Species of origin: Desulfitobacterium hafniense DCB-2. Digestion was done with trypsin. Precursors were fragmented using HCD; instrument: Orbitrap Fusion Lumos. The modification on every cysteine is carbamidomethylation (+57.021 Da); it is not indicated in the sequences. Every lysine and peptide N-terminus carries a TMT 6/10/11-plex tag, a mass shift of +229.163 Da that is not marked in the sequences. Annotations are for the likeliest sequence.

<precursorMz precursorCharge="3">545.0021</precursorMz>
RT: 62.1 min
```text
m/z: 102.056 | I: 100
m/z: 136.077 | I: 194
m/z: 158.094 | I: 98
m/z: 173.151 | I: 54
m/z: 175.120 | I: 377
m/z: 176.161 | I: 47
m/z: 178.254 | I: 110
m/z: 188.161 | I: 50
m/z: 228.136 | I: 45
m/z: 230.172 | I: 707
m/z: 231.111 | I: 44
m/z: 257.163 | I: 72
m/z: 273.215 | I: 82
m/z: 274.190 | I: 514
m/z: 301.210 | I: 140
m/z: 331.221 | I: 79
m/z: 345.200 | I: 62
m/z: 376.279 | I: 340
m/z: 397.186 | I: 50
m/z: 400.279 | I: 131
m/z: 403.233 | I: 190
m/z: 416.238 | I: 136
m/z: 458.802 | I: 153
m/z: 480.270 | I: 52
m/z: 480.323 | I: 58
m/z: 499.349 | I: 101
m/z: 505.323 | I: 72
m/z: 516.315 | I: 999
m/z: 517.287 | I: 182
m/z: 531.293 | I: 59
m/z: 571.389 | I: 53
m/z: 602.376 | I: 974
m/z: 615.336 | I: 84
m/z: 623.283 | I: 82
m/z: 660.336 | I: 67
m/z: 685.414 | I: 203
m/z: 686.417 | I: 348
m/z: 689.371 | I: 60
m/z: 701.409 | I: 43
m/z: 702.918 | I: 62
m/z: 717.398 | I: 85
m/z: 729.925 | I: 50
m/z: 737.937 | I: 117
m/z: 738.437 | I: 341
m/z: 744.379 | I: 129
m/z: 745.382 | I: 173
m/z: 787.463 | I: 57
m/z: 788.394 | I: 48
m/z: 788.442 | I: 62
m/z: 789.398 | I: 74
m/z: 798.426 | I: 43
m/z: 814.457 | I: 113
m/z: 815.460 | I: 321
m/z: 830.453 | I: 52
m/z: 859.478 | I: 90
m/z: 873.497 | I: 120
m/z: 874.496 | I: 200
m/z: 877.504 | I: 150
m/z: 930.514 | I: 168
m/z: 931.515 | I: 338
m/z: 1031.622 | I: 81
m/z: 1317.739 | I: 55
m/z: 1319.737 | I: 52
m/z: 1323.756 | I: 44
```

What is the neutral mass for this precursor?
1631.984 Da, from (m/z − 1.00728) × 3.

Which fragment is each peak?
376.28 y1 +K
505.32 y2 +E
602.38 y3 +P
717.40 y4 +D
331.22 b1 +T
458.80 b4++ +LKD
1031.62 b5 +D
516.32 b5++
701.41 LKDD internal
102.06 immonium E
230.17 whole tag

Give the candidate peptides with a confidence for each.
TLKDDPEK
Certainty: almost certain

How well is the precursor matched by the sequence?
Taking 544.9974 as the calculated m/z, the error equals +8.7 ppm.

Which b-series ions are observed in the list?
b1, b4 and b5.